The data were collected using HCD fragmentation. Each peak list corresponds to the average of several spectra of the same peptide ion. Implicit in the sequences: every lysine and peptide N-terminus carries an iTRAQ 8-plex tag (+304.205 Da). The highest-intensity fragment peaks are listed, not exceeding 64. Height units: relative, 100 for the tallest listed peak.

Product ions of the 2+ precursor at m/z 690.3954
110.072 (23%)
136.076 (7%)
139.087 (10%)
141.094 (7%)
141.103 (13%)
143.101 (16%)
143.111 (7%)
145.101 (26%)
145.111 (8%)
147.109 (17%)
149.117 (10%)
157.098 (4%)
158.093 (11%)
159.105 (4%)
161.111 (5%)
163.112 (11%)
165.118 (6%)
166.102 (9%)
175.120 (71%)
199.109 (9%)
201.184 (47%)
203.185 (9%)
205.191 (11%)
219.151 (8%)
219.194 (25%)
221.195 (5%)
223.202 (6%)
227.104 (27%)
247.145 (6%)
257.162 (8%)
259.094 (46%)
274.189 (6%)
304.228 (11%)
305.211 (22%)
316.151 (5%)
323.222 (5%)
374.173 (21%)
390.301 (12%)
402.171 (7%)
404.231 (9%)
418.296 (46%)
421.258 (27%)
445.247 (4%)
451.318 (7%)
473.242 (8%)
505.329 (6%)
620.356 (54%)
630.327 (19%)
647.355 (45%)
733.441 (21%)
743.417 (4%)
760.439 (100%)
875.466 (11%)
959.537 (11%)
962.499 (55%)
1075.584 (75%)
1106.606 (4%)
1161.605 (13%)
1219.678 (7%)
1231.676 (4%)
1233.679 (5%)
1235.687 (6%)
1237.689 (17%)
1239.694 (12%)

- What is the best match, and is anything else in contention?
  {"ISDIPEFVR": "very high"}

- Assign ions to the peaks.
  y6: 760.439
y1: 175.120
y8: 962.499
b3: 620.356
b1: 418.296
y5: 647.355
y3: 421.258
internal-PE: 227.104
cleaved tag: 305.211
b4: 733.441
internal-PEF: 374.173
y5-17: 630.327
a1: 390.301
b6: 959.537
y7: 875.466
y1-17: 158.093
y3-17: 404.231
internal-PE-28: 199.109
y2-17: 257.162
internal-FV-28: 219.151
y8-17^2: 473.242
b2: 505.329
y2: 274.189
internal-FV: 247.145
internal-SDI: 316.151
y6-17: 743.417
b7: 1106.606